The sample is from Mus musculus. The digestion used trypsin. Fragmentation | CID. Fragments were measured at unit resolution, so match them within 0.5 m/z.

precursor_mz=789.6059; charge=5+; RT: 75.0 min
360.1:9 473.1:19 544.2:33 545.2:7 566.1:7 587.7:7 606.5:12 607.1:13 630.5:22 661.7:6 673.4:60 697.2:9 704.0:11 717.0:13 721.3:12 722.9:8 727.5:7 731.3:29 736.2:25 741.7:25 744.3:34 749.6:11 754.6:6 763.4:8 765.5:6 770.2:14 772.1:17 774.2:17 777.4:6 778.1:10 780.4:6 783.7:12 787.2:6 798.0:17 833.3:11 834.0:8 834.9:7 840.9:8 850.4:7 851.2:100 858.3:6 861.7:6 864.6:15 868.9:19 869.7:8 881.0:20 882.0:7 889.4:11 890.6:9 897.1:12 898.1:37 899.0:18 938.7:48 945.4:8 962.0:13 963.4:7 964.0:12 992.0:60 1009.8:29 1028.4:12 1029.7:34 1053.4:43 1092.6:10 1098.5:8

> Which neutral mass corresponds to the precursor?
The m/z less the proton mass (1.00728), all multiplied by 5, is 3942.993 Da.

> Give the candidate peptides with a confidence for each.
[TMT6plex]-THAIVISRPAWLWGAEMGANEHGVC[Carbamidomethyl]IANEAINAR, probability 99%

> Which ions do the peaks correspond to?
360.1 is y3; 473.1 is y4; 544.2 is y5; 673.4 is y6; 858.3 is y8; 777.4 is y14^2; 898.1 is y17^2; 964.0 is y18^2; 1028.4 is y19^2; 1092.6 is y21^2; 890.6 is y24^3; 1098.5 is y30^3; 864.6 is b6; 731.3 is b11^2; 1009.8 is b16^2; 798.0 is b20^3; 938.7 is b24^3; 992.0 is b25^3; 1029.7 is b26^3; 1053.4 is b27^3; 545.2 is y5 iso1

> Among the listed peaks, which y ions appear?
y3, y4, y5, y6, y8, y14, y17, y18, y19, y21, y24 and y30.

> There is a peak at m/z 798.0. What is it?
The ion b20^3 gives the peak at m/z 798.0; it corresponds to the first 20 residues (THAIVISRPAWLWGAEMGAN), charge 3+.

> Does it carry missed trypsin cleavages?
It has none.